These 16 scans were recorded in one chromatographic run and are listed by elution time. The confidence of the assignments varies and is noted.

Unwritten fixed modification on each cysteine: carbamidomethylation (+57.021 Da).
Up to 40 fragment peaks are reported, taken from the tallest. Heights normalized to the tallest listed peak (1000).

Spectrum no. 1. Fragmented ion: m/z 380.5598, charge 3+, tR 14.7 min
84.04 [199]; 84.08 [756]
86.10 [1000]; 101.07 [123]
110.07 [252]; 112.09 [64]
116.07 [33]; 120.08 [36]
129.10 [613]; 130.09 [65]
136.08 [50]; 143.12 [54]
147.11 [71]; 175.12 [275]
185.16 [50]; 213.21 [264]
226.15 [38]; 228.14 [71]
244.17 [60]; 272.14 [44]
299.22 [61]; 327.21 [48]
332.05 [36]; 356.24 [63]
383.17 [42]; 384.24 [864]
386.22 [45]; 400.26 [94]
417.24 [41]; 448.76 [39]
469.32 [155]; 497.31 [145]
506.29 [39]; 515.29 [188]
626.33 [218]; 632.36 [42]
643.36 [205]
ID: RAVGLQDRPK
Estimated confidence: secure
Modifications: none | Calculated monoisotopic mass: 1138.6571 Da
Labelled peaks: 86.10 -> immonium L/I, 384.24 -> b4, 84.08 -> immonium K-NH3, 129.10 -> y1-H2O, 626.33 -> y5-NH3, 643.36 -> y5, 84.04 -> immonium Q-NH3, 515.29 -> y4, 469.32 -> a5, 497.31 -> b5, 101.07 -> immonium Q, 400.26 -> y3, 228.14 -> b2, 147.11 -> y1, 130.09 -> y1-NH3, 112.09 -> immonium R-NH3, 356.24 -> a4, 299.22 -> a3, 244.17 -> y2, 327.21 -> b3, 272.14 -> int DR, 448.76 -> b8 2+, 226.15 -> y2-H2O

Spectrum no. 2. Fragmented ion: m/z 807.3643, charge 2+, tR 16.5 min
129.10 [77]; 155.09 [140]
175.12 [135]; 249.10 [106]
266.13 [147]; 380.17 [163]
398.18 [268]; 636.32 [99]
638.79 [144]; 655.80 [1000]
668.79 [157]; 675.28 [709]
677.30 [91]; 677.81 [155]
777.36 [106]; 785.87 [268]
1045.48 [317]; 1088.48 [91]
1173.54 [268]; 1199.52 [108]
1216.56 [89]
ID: YPHQNQK[Carbamyl]PNCER
Estimated confidence: outside chance
Labelled peaks: 675.28 -> y5, 398.18 -> b3, 380.17 -> b3-H2O, 668.79 -> y10-NH3 2+, 175.12 -> y1, 1199.52 -> y9-NH3, 677.30 -> y10 2+, 1088.48 -> y8

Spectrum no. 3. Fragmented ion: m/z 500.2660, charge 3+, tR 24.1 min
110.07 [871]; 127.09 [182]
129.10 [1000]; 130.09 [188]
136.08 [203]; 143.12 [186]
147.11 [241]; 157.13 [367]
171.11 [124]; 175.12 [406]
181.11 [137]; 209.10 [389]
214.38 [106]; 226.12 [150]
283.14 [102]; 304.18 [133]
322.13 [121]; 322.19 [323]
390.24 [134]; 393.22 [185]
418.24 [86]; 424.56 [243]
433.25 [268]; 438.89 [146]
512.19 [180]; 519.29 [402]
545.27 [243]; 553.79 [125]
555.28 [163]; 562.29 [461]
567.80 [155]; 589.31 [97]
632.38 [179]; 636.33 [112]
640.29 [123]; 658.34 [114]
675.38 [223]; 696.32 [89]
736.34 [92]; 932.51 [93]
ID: AIHAMGDKIESK[Carbamyl]R
Estimated confidence: uncertain
Close rivals: AIHAMGDK[Carbamyl]IESKR - outside chance
The doubt is over which residue is modified.
Labelled peaks for the leading candidate: 110.07 -> immonium H, 562.29 -> y4, 175.12 -> y1, 209.10 -> int HA, 157.13 -> a2, 322.19 -> b3, 433.25 -> y3, 545.27 -> y4-NH3, 675.38 -> y5, 393.22 -> b4, 438.89 -> y11 3+, 181.11 -> int HA-CO, 304.18 -> b3-H2O, 658.34 -> y5-NH3, 589.31 -> y10 2+, 696.32 -> b7

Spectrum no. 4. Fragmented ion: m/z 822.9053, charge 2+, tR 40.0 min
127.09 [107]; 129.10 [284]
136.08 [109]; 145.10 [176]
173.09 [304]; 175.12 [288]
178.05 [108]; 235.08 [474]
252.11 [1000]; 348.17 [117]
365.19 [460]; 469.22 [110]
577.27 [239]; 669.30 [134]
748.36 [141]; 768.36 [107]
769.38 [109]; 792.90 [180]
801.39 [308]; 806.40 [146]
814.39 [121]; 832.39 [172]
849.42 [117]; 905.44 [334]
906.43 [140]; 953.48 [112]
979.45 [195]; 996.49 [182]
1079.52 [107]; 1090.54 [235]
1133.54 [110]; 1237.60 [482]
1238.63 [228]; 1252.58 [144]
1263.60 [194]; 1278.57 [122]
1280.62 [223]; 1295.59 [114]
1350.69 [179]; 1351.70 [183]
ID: NHIFGK[Carbamyl]HVAEYMR
Estimated confidence: probable
Modifications: carbamylation on K6 | Calculated monoisotopic mass: 1643.7991 Da
Labelled peaks: 252.11 -> b2, 235.08 -> b2-NH3, 365.19 -> b3, 905.44 -> y7, 175.12 -> y1, 1280.62 -> y10, 1263.60 -> y10-NH3, 669.30 -> y5, 814.39 -> precursor-NH3 2+, 348.17 -> b3-NH3, 469.22 -> y3, 1133.54 -> y9, 136.08 -> immonium Y, 768.36 -> y6

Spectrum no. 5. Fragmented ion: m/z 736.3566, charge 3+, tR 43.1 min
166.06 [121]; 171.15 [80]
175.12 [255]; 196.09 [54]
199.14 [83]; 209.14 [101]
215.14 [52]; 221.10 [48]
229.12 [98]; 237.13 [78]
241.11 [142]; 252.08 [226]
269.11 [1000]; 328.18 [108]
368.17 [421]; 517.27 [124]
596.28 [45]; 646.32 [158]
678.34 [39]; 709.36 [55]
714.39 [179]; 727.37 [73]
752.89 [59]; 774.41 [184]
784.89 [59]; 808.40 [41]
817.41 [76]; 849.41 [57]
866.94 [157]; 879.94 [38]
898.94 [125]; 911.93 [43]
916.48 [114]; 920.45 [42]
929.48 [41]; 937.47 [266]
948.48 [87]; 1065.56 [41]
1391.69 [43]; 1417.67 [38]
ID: no reliable match

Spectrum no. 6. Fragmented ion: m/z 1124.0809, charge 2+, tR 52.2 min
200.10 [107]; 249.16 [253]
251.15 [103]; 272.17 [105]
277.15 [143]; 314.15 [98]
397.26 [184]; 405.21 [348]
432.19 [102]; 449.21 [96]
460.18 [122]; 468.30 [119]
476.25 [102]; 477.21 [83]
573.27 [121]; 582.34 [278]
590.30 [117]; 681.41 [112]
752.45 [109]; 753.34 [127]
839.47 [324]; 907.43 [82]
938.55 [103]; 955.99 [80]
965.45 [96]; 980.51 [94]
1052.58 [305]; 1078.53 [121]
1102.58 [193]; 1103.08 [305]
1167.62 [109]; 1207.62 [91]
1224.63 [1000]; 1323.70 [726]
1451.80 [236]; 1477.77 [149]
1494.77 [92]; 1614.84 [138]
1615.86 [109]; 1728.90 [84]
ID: YIQANYK[Carbamyl]VGDNVSAVNAHLK
Estimated confidence: probable
Modifications: carbamylation on K7 | Calculated monoisotopic mass: 2246.1444 Da
Labelled peaks: 1224.63 -> y12, 1323.70 -> y13, 405.21 -> b3, 839.47 -> y8, 1052.58 -> y10, 582.34 -> y5, 249.16 -> a2, 397.26 -> y3, 1477.77 -> y14-NH3, 277.15 -> b2, 573.27 -> b5-NH3, 468.30 -> y4, 590.30 -> b5, 681.41 -> y6, 1167.62 -> y11, 752.45 -> y7, 200.10 -> int QA, 251.15 -> int HL, 938.55 -> y9, 476.25 -> b4, 314.15 -> int QAN, 449.21 -> int NYK[Carbamyl], 1207.62 -> y12-NH3, 477.21 -> int QANY, 907.43 -> b7-NH3

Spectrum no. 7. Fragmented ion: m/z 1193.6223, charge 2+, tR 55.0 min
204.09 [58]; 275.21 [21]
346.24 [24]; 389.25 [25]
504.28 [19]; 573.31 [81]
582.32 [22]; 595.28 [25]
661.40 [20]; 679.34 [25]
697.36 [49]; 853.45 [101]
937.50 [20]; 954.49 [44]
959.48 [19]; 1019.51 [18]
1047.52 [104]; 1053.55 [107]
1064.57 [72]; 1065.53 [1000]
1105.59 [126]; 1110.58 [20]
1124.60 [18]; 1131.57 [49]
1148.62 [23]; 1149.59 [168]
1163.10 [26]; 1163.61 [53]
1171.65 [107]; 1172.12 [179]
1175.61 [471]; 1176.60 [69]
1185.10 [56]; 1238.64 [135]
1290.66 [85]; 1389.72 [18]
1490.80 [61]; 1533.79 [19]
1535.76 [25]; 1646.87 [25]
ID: not identified

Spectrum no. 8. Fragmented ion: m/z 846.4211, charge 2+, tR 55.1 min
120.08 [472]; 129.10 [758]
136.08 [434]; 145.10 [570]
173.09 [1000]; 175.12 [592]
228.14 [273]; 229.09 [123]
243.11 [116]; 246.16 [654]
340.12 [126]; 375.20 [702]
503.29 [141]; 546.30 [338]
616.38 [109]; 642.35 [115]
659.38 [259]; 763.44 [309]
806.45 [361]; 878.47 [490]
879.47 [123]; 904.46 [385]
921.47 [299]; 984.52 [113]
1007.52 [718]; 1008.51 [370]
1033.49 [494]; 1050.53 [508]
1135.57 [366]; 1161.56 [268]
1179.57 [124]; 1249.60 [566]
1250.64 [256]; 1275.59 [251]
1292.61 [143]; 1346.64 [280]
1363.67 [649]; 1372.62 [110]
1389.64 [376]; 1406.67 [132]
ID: TAINNQEDFLK[Carbamyl]EAR
Estimated confidence: probable
Modifications: carbamylation on K11 | Calculated monoisotopic mass: 1690.8275 Da
Labelled peaks: 173.09 -> b2, 375.20 -> y3, 246.16 -> y2, 175.12 -> y1, 145.10 -> a2, 1050.53 -> y8, 1033.49 -> y8-NH3, 120.08 -> immonium F, 904.46 -> y7-NH3, 1389.64 -> y11-NH3, 806.45 -> y6, 546.30 -> y4, 921.47 -> y7, 228.14 -> int IN, 1161.56 -> y9-NH3, 659.38 -> y5, 1275.59 -> y10-NH3, 1292.61 -> y10, 1406.67 -> y11, 229.09 -> int NN, 243.11 -> int NQ, 642.35 -> y5-NH3

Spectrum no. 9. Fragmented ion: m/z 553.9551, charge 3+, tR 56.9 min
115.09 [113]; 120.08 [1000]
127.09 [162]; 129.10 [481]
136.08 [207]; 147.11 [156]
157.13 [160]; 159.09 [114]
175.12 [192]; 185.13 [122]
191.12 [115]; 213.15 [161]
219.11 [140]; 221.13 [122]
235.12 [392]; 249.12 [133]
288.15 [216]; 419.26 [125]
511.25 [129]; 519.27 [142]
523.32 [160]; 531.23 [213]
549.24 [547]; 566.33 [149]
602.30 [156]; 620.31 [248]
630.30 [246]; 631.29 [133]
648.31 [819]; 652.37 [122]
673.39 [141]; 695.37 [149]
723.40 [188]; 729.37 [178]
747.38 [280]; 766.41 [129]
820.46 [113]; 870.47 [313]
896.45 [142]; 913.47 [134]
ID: HPAENVVFAEFTK[Carbamyl]K
Estimated confidence: probable
Modifications: carbamylation on K13 | Calculated monoisotopic mass: 1658.8417 Da
Labelled peaks: 120.08 -> immonium F, 648.31 -> b6, 549.24 -> b5, 129.10 -> y1-H2O, 235.12 -> b2, 747.38 -> b7, 620.31 -> a6, 630.30 -> b6-H2O, 288.15 -> b3-H2O, 531.23 -> b5-H2O, 729.37 -> b7-H2O, 147.11 -> y1, 695.37 -> y5, 566.33 -> y4, 896.45 -> y7-NH3, 219.11 -> int FA, 913.47 -> y7, 249.12 -> int FT, 511.25 -> int PAENV, 766.41 -> y6, 419.26 -> y3, 221.13 -> int FT-CO, 191.12 -> int FA-CO

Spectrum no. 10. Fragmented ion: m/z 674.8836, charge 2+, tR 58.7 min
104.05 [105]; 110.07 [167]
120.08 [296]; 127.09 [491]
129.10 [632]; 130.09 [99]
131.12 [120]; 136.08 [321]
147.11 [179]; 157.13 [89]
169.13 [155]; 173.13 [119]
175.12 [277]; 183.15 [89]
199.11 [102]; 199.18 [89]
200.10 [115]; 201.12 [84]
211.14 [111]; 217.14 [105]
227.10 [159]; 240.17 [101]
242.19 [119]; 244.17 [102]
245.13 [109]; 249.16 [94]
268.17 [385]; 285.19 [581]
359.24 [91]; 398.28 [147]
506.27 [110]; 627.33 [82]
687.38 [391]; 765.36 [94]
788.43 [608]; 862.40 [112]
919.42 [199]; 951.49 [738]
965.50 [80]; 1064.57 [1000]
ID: LK[Carbamyl]LYTGAAEAIR
Estimated confidence: probable
Modifications: carbamylation on K2 | Calculated monoisotopic mass: 1347.7510 Da
Labelled peaks: 1064.57 -> y10, 951.49 -> y9, 788.43 -> y8, 285.19 -> b2, 687.38 -> y7, 268.17 -> b2-NH3, 136.08 -> immonium Y, 175.12 -> y1, 398.28 -> b3, 200.10 -> int GAA, 359.24 -> y3

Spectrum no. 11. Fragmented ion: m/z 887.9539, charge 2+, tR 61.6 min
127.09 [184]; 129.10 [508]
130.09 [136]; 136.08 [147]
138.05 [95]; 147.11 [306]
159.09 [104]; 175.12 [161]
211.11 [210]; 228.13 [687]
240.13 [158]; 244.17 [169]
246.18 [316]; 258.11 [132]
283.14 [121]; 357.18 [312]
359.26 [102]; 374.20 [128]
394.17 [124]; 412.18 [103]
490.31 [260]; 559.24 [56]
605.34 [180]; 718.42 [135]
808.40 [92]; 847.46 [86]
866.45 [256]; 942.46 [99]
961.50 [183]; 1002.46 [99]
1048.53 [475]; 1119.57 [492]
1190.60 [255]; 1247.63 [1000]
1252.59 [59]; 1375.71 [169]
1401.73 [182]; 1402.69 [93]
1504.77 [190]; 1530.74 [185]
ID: VQEK[Carbamyl]GAASNELDMIVK
Estimated confidence: probable
Modifications: carbamylation on K4 | Calculated monoisotopic mass: 1773.8931 Da
Labelled peaks: 1247.63 -> y12, 228.13 -> b2, 129.10 -> y1-H2O, 1119.57 -> y10, 1048.53 -> y9, 246.18 -> y2, 357.18 -> b3, 147.11 -> y1, 490.31 -> y4, 1190.60 -> y11, 211.11 -> b2-NH3, 1530.74 -> y14-NH3, 961.50 -> y8, 605.34 -> y5, 130.09 -> y1-NH3, 718.42 -> y6, 258.11 -> int QE, 359.26 -> y3, 847.46 -> y7

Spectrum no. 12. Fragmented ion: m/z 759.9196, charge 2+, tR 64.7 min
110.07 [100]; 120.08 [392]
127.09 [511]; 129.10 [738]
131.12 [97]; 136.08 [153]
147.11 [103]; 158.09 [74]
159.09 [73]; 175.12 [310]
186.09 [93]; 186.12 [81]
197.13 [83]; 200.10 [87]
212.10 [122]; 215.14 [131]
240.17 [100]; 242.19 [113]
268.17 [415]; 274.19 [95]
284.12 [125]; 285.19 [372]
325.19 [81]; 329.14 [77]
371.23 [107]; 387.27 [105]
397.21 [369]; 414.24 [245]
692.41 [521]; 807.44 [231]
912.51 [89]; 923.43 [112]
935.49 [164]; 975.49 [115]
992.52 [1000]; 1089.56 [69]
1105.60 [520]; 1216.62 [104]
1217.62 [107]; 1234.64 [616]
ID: LK[Carbamyl]EIGQDGTFLVR
Estimated confidence: probable
Close rivals: [Carbamyl]-LKEIGQDGTFLVR - outside chance
The doubt is over which residue is modified.
Modifications: carbamylation on K2 | Calculated monoisotopic mass: 1517.8202 Da
Labelled peaks for the leading candidate: 992.52 -> y9, 1234.64 -> y11, 692.41 -> y6, 1105.60 -> y10, 268.17 -> b2-NH3, 120.08 -> immonium F, 285.19 -> b2, 397.21 -> b3-NH3, 175.12 -> y1, 414.24 -> b3, 807.44 -> y7, 935.49 -> y8, 975.49 -> y9-NH3, 1217.62 -> y11-NH3, 387.27 -> y3, 274.19 -> y2, 186.09 -> int GQ, 158.09 -> y1-NH3

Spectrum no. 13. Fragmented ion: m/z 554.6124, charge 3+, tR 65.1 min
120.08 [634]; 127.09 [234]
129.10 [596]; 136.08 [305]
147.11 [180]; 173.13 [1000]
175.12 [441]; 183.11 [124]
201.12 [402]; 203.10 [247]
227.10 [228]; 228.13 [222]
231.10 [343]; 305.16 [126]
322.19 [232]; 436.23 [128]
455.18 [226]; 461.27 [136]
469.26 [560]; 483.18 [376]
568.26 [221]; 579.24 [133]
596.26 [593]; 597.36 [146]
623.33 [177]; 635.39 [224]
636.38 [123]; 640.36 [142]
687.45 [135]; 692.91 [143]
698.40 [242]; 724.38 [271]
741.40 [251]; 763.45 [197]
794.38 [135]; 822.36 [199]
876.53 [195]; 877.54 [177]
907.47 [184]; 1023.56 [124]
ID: CANHLPEVTK[Carbamyl]FFR
Estimated confidence: probable
Modifications: carbamylation on K10 | Calculated monoisotopic mass: 1660.8144 Da
Labelled peaks: 120.08 -> immonium F, 596.26 -> b5, 469.26 -> y3, 175.12 -> y1, 483.18 -> b4, 724.38 -> y5-NH3, 741.40 -> y5, 322.19 -> y2, 455.18 -> a4, 822.36 -> b7, 623.33 -> y4-NH3, 640.36 -> y4, 579.24 -> b5-NH3, 305.16 -> y2-NH3

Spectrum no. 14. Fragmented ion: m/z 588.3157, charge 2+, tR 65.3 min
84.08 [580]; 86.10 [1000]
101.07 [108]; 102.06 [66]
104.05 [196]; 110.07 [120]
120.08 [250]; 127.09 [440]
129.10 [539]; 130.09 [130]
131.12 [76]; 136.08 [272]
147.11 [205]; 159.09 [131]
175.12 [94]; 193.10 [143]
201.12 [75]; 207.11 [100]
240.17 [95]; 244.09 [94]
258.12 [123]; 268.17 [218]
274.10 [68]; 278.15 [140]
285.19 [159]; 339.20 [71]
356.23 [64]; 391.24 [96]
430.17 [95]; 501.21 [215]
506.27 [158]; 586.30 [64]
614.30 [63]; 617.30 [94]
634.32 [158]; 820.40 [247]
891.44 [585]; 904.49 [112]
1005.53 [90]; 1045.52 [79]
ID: LK[Carbamyl]AWQDIMK
Estimated confidence: probable
Modifications: carbamylation on K2 | Calculated monoisotopic mass: 1174.6169 Da
Labelled peaks: 86.10 -> immonium L/I, 891.44 -> y7, 84.08 -> immonium K-NH3, 129.10 -> y1-H2O, 820.40 -> y6, 268.17 -> b2-NH3, 501.21 -> int AWQD, 147.11 -> y1, 104.05 -> immonium M, 285.19 -> b2, 506.27 -> y4, 634.32 -> y5, 278.15 -> y2, 159.09 -> immonium W, 130.09 -> y1-NH3, 258.12 -> int AW, 101.07 -> immonium Q, 391.24 -> y3, 430.17 -> int WQD, 617.30 -> y5-NH3, 244.09 -> int QD, 1045.52 -> y8-NH3, 339.20 -> b3-NH3, 356.23 -> b3

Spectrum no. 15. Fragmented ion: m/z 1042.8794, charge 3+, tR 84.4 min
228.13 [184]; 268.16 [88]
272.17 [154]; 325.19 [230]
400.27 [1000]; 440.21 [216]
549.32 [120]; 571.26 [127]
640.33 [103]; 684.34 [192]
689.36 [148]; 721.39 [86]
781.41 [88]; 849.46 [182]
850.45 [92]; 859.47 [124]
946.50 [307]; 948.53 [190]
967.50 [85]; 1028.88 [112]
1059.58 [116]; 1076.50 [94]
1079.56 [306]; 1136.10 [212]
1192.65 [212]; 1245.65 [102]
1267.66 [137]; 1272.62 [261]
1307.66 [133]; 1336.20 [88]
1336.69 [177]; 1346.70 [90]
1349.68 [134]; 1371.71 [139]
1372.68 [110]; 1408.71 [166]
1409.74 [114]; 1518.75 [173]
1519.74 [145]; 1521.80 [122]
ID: unidentified

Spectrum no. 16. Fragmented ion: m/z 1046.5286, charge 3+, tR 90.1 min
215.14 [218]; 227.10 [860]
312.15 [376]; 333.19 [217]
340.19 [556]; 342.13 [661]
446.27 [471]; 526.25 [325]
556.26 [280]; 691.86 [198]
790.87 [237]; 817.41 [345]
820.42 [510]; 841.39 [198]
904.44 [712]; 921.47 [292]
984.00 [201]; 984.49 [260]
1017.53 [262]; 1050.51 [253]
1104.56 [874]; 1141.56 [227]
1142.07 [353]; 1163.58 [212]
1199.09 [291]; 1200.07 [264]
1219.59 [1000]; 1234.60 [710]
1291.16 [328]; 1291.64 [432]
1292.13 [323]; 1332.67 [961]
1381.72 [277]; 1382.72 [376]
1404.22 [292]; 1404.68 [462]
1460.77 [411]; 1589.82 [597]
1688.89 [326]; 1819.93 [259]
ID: LTDPEIADSIDFMVEKLDSLSQQDLASR picked at isotope +1
Estimated confidence: probable
Modifications: none | Calculated monoisotopic mass: 3135.5282 Da
Labelled peaks: 1219.59 -> y11, 1332.67 -> y12, 1104.56 -> y10, 227.10 -> int PE, 904.44 -> y8, 1234.60 -> y22 2+, 342.13 -> int DPE, 1589.82 -> y14, 340.19 -> int PEI, 446.27 -> y4, 1460.77 -> y13, 312.15 -> b3-H2O, 1142.07 -> y20 2+ isotope, 817.41 -> y7, 1291.16 -> y23 2+, 1688.89 -> y15, 526.25 -> int PEIAD, 1199.09 -> y21 2+, 556.26 -> b5, 1017.53 -> y9, 1819.93 -> y16, 1141.56 -> y20 2+, 215.14 -> b2, 333.19 -> y3, 984.00 -> y17 2+

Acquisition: organism=Dreissena polymorpha. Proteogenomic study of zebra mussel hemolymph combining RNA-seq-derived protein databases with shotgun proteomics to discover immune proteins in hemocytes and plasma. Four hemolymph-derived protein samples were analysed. The digestion used trypsin. MS/MS acquired on Q Exactive.